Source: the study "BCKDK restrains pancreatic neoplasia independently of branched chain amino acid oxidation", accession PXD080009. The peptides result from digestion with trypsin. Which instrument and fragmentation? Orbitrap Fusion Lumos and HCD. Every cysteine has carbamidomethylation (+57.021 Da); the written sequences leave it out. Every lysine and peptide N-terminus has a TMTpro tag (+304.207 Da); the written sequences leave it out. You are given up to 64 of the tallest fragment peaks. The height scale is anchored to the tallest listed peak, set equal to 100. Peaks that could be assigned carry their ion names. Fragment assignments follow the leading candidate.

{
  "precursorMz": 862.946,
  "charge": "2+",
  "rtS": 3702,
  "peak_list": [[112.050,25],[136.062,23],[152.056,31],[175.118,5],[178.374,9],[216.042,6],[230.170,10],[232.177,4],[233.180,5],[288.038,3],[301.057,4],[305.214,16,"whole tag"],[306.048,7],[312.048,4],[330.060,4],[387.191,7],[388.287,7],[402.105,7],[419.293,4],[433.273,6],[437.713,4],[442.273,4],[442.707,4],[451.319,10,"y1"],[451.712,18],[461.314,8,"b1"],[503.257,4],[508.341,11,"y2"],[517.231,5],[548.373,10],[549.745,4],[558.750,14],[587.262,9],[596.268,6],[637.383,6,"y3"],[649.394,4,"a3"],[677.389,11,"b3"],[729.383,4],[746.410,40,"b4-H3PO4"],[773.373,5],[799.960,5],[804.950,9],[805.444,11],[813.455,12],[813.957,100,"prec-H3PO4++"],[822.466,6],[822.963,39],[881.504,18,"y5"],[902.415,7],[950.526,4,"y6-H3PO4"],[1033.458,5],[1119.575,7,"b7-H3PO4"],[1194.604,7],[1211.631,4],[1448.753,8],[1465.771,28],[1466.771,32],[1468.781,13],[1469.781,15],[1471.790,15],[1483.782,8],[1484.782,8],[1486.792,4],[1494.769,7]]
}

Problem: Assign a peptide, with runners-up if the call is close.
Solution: RSES[+79.9663]PFEGK (prob. 0.99)